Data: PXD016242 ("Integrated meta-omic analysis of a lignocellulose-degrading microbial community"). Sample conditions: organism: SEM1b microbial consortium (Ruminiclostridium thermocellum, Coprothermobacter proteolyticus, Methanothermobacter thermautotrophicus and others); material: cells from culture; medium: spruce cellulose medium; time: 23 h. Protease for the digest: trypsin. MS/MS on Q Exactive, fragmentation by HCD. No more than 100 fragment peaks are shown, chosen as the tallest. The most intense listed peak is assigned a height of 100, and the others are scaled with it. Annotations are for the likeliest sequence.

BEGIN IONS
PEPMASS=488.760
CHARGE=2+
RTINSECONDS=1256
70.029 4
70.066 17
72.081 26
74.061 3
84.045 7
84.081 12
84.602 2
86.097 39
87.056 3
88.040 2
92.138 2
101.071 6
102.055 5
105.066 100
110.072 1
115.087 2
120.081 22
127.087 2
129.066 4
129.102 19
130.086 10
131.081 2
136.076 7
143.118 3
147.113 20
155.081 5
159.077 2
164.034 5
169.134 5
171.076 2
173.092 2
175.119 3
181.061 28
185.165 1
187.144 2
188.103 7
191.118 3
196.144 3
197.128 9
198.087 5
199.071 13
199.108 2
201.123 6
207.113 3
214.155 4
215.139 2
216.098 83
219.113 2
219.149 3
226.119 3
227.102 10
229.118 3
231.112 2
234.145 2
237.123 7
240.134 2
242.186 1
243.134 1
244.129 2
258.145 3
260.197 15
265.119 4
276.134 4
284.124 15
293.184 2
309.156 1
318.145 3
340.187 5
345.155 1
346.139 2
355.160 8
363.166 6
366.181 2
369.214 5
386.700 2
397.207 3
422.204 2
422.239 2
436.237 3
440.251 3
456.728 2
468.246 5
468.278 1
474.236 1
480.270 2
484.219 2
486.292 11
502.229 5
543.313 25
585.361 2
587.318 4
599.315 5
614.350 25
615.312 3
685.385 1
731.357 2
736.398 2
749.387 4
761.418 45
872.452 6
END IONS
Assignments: {"Imm-P": 70.07, "Imm-E-18": 84.05, "Imm-K-17": 84.08, "Imm-L/I": 86.10, "Imm-Q": 101.07, "Imm-E": 102.06, "Imm-F": 120.08, "internal-GP-28": 127.09, "internal-AG": 129.07, "y(1)-18": 129.10, "y(1)-17": 130.09, "y(1)": 147.11, "internal-GP": 155.08, "a(2)": 188.10, "internal-FA-28": 191.12, "b(2)-18": 198.09, "b(2)-17": 199.07, "internal-PE-28": 199.11, "internal-EI-28": 215.14, "b(2)": 216.10, "internal-FA": 219.11, "internal-AGP": 226.12, "internal-PE": 227.10, "y(2)-18": 242.19, "internal-EI": 243.13, "y(2)": 260.20, "internal-QF": 276.13, "internal-GPE": 284.12, "internal-PEI": 340.19, "b(3)-18": 345.16, "b(3)-17": 346.14, "internal-AGPE": 355.16, "b(3)": 363.17, "internal-GPEI": 397.21, "y(8)-18(2+)": 436.24, "y(4)-18": 468.28, "y(4)": 486.29, "y(5)": 543.31, "y(6)": 614.35, "y(7)": 761.42, "y(8)-17": 872.45}
Peptide candidates:
* SQFAGPEIK 99%
Chemical formula: C44H69N11O14; Theoretical neutral mass: 975.5025 Da; Bond coverage: 6 of 8; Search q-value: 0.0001; Species: Acetivibrio thermocellus; Neutral mass: 975.505 Da; Order not fixed by the main ion series: S1-Q2, P6-E7